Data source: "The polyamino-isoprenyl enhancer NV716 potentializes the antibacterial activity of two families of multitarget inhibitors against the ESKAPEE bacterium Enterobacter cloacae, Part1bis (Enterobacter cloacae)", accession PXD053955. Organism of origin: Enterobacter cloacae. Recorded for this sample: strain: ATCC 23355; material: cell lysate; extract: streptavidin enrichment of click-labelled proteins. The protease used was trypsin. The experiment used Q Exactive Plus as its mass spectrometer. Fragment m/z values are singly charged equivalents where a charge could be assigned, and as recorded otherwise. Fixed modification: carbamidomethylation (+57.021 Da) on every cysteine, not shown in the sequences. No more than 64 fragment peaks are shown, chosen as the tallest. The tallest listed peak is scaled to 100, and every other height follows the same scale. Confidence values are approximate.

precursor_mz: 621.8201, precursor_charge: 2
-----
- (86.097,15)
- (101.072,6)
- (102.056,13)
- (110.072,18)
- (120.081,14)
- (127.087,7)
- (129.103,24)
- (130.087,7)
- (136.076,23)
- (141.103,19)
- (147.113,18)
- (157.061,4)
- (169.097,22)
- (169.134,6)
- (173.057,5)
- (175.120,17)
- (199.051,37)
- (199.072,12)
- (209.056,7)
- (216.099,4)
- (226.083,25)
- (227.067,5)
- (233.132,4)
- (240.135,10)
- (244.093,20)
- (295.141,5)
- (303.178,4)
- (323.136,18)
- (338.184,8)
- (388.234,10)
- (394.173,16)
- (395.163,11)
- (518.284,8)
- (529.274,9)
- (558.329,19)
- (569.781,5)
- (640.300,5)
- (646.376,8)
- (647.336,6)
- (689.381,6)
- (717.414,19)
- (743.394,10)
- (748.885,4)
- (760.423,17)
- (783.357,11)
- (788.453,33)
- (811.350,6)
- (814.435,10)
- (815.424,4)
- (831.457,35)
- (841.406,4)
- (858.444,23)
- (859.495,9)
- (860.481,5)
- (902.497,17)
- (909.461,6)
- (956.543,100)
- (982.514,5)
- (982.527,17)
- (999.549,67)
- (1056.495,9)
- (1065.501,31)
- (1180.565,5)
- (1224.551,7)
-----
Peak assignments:
147.11,y1
338.18,y6^2
788.45,y7
902.50,y8
999.55,y9
244.09,b2
129.10,y1-18
130.09,y1-17
982.51,y9-17
226.08,b2-18
227.07,b2-17
323.14,b3-18
216.10,a2
86.10,immonium L/I
101.07,immonium Q
102.06,immonium E
Sequence: DQPNLNEATIK (99%)
Mods: none
Theoretical neutral mass: 1241.6252 Da
Precursor error: +0.4 ppm
Explained intensity: 31%
Backbone bonds with an ion: 5 of 10
Observed mass: 1241.626 Da
Residues whose order the peaks leave open: D1-Q2, N6-I10